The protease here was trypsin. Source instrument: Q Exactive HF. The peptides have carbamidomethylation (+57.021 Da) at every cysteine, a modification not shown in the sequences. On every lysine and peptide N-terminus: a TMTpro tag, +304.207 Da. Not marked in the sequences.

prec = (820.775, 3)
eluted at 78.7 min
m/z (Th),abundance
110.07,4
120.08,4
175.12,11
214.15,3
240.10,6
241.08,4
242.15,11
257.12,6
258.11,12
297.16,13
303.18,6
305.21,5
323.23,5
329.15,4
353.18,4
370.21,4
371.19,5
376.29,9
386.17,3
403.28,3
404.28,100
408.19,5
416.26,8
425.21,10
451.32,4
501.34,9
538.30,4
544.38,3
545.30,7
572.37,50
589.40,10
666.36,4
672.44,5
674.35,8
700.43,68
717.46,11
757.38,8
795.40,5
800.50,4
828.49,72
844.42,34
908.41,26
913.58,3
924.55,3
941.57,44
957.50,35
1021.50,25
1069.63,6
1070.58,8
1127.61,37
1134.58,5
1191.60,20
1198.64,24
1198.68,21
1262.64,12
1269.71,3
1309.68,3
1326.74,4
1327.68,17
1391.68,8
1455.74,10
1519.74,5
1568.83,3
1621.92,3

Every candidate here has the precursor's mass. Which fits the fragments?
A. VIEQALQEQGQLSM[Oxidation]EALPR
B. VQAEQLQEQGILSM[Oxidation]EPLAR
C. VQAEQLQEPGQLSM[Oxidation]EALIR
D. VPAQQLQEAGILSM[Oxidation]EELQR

Which one? D, VPAQQLQEAGILSM[Oxidation]EELQR.

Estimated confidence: 99%
Peak annotations: 175.12 y1+, 214.15 int(QL-CO), 240.10 int(QE-H2O), 242.15 int(QL), 257.12 int(QQ), 258.11 int(QE), 297.16 int(PAQ), 303.18 y2+, 305.21 tag ion, 329.15 int(QEA), 353.18 int(LQE-H2O), 370.21 int(QQL), 371.19 int(LQE), 376.29 a1+, 386.17 int(QEAG), 404.28 b1+, 416.26 y3+, 425.21 int(PAQQ), 501.34 b2+, 538.30 int(PAQQL), 544.38 a3+, 545.30 y4+, 572.37 b3+, 666.36 int(PAQQLQ), 672.44 a4+, 674.35 y5+, 700.43 b4+, 757.38 y6-CH4SO+, 800.50 a5+, 828.49 b5+, 844.42 y7-CH4SO+, 908.41 y7+, 913.58 a6+, 924.55 b6-NH3+, 941.57 b6+, 957.50 y8-CH4SO+, 1021.50 y8+, 1069.63 b7+, 1070.58 y9-CH4SO+, 1127.61 y10-CH4SO+, 1134.58 y9+, 1191.60 y10+, 1198.64 y11-CH4SO+, 1198.68 b8+, 1262.64 y11+, 1269.71 b9+, 1326.74 b10+, 1327.68 y12-CH4SO+, 1391.68 y12+, 1455.74 y13-CH4SO+, 1519.74 y13+, 1568.83 y14-CH4SO+, 1621.92 b13-H2O+